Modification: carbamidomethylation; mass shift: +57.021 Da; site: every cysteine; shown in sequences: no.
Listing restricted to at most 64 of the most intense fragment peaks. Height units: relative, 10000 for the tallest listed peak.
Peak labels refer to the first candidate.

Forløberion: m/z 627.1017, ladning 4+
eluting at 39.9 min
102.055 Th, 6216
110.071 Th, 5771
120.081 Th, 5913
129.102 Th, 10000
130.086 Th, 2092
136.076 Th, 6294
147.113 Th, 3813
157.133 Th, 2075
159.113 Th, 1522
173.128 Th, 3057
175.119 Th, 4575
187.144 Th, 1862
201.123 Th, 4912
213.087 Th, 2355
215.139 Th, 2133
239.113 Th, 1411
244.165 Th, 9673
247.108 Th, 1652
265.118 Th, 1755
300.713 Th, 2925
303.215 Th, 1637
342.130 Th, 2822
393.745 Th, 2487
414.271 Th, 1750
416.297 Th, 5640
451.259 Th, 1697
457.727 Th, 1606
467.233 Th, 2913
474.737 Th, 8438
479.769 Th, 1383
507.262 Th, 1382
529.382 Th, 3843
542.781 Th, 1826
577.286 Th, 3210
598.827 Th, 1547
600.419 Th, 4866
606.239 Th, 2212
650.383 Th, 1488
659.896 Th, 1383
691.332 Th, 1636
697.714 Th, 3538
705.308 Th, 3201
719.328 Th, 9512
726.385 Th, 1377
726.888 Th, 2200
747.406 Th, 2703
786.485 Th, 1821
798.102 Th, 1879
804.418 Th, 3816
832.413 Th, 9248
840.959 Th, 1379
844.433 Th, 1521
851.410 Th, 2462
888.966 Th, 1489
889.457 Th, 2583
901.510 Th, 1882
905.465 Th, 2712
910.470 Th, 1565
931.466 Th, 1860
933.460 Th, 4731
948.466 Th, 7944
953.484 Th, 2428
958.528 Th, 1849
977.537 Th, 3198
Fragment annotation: y(1) = 175.119; y(2) = 303.215; y(3) = 416.297; y(4) = 529.382; y(5) = 600.419; y(5)++ = 300.713; y(7) = 786.485; y(7)++ = 393.745; y(8) = 901.510; y(8)++ = 451.259; y(9) = 958.528; y(9)++ = 479.769; y(18)++ = 977.537; y(19)+++ = 697.714; y(22)+++ = 798.102; y(22)++++ = 598.827; b(2) = 201.123; b(12)++ = 659.896; b(17)++ = 888.966; b(18)++ = 953.484; a(2) = 173.128; imm(E) = 102.055; imm(H) = 110.071
Match: ISLTHSLTRVPINDGN[+0.9840]GEAILKR
Conf.: 0.99
PTMs: deamidation on N16; Formula: C108H185N33O35; Matched intensity: 33%; Bonds covered: 14 of 22; Taxon: Bos taurus; Measured neutral mass: 2504.378 Da; Order taken from the database: L3-T4, S6-I12, N13-D14

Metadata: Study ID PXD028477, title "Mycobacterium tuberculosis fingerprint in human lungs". The study covers Homo sapiens and Mycobacterium tuberculosis H37Rv. Recorded for this sample: material: exhaled breath condensate; extract: total protein, trypsin digest. Protein cleavage by trypsin. For these measurements the instrument was Q Exactive HF-X.